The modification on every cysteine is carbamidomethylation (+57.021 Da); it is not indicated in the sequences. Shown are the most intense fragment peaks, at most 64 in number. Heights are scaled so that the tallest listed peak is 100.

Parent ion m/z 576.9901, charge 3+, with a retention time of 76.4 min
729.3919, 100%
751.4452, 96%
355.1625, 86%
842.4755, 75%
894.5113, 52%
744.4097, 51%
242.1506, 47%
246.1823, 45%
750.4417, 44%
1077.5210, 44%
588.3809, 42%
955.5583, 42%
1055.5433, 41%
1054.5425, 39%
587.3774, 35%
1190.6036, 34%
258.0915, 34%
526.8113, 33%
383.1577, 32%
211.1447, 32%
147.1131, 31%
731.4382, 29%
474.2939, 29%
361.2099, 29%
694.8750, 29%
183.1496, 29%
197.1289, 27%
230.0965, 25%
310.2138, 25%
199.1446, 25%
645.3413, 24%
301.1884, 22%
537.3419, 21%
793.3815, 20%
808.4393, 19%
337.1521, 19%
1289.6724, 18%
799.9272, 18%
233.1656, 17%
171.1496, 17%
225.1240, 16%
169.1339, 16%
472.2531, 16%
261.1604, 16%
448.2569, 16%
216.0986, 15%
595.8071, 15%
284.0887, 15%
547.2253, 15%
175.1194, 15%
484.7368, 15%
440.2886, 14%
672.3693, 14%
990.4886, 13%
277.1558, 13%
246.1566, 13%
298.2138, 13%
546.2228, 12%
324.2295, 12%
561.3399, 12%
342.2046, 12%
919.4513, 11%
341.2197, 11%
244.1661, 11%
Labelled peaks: y1+ (147.1131) | y2+ (246.1823) | y5+ (537.3419) | y9+ (919.4513) | y10+ (990.4886) | y11+ (1077.5210) | y12+ (1190.6036) | y12++ (595.8071) | y13++ (645.3413) | y14++ (694.8750) | y15++ (744.4097) | y16++ (808.4393) | b2+ (242.1506) | b3+ (341.2197) | b4+ (440.2886) | b13+ (1289.6724) | y16-NH3++ (799.9272) | b2-NH3+ (225.1240) | int. VVV (298.2138)
Call: IQVVVLSASDASPPPVK plus a sodium ion in place of a proton (+21.982 Da), site not determined
ID confidence: 90%
From protein: Basement membrane-specific heparan sulfate proteoglycan core protein (HSPG2, P98160); Position in protein: 2038-2054; Measured neutral mass: 1727.948 Da

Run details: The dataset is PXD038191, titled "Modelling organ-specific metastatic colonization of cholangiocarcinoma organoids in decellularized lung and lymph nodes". Organism(s): Homo sapiens. Sample conditions: material: decellularized lung tissue. Digestion was done with trypsin. Instrument and fragmentation method: Orbitrap Fusion Lumos, HCD.